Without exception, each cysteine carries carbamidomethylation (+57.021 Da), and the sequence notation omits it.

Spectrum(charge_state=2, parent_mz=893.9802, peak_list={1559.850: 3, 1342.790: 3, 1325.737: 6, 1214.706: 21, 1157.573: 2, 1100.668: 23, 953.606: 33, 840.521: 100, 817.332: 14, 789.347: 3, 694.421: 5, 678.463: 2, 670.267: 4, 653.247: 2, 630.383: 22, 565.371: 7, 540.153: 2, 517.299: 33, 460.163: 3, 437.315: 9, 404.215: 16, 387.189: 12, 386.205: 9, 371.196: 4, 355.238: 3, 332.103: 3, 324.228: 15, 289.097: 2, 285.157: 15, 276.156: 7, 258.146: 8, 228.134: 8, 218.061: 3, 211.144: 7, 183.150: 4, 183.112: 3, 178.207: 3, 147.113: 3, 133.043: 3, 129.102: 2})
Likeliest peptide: LNGCQNFLPIILQEK
Certainty: high
PTMs: only the fixed ones
Calculated monoisotopic mass: 1785.9447 Da
Precursor mass error: +0.6 ppm
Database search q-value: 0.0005
Organism: Trichoplusia ni
Stretches of unproven order: L1-N2, P9-I10
Assigned peaks:
- 147.113: y1 +K
- 276.156: y2 +E
- 404.215: y3 +Q
- 517.299: y4 +L
- 630.383: y5 +I
- 840.521: y7 +PI
- 953.606: y8 +L
- 1100.668: y9 +F
- 1214.706: y10 +N
- 1342.790: y11 +Q
- 1559.850: y13 +GC
- 228.134: b2 +LN
- 285.157: b3 +G
- 1157.573: b10
- 129.102: y1-H2O
- 258.146: y2-H2O
- 386.205: y3-H2O
- 387.189: y3-NH3
- 1325.737: y11-NH3
- 670.267: b6-NH3
- 817.332: b7-NH3
- 183.150: internal LP-CO
- 211.144: internal LP
- 218.061: internal GC
- 289.097: internal CQ
- 324.228: internal LPI
- 332.103: internal NGC
- 355.238: internal ILQ
- 371.196: internal LQE
- 437.315: internal LPII
- 460.163: internal NGCQ
- 565.371: internal PIILQ
- 133.043: imm(C(cam))

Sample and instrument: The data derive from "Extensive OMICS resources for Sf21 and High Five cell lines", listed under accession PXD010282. Species in the dataset: Spodoptera frugiperda and Trichoplusia ni. Experimental condition: strain: High Five; material: cells; extract: tryptic peptides, high pH reversed-phase prefractionated; method: MaxQuant Andromeda peak list, HCD FTMS. Digestion of the proteins employed trypsin. The software merged each recognised isotope cluster into one peak at charge 1.